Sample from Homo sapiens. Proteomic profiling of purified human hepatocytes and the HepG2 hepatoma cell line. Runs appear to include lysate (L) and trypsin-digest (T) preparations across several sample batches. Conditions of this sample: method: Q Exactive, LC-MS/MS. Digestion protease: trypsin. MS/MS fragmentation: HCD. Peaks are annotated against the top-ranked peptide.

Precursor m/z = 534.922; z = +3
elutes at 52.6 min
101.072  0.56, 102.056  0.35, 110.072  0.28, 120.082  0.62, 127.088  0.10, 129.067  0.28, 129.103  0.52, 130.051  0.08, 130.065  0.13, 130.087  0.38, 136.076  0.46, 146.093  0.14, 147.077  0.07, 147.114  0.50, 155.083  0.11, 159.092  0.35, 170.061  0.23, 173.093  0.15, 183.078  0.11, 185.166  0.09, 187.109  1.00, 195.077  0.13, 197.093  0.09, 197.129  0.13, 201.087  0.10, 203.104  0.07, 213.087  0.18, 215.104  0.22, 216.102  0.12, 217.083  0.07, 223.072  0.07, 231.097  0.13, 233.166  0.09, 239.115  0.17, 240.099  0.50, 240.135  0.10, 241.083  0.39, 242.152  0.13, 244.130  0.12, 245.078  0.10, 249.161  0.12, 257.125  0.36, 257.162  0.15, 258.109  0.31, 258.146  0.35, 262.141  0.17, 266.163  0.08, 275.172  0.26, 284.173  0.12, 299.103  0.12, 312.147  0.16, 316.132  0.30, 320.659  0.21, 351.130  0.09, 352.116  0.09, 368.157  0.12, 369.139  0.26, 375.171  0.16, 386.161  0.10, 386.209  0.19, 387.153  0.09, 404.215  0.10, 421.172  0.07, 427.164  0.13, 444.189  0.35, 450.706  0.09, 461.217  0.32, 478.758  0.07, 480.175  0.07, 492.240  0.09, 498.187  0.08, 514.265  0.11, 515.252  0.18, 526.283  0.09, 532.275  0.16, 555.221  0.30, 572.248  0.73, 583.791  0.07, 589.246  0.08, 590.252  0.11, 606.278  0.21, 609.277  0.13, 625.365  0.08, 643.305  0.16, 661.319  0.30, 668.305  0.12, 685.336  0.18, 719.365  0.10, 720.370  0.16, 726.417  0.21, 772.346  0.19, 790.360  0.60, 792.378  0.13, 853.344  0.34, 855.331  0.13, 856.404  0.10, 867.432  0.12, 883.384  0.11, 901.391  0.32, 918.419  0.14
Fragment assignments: {"572.248": "b4", "790.360": "y6", "101.072": "imm. Q", "129.103": "y1-H2O", "147.114": "y1", "130.087": "y1-NH3", "258.146": "y2-NH3", "444.189": "b3", "159.092": "imm. W", "102.056": "imm. E", "901.391": "y7-NH3", "661.319": "y5", "555.221": "b4-NH3", "316.132": "b2", "275.172": "y2", "369.139": "int. QEE-H2O", "772.346": "y6-H2O", "386.209": "y3-H2O", "685.336": "b5", "515.252": "y4-NH3", "532.275": "y4", "643.305": "y5-H2O", "257.162": "y2-H2O", "918.419": "y7", "427.164": "b3-NH3", "668.305": "b5-NH3", "514.265": "y4-H2O", "404.215": "y3", "450.706": "y7-H2O++", "387.153": "int. QEE"}
Proposed peptides:
1. WEQQLQEEQEQK | 99%
Modifications: none; Organism: Homo sapiens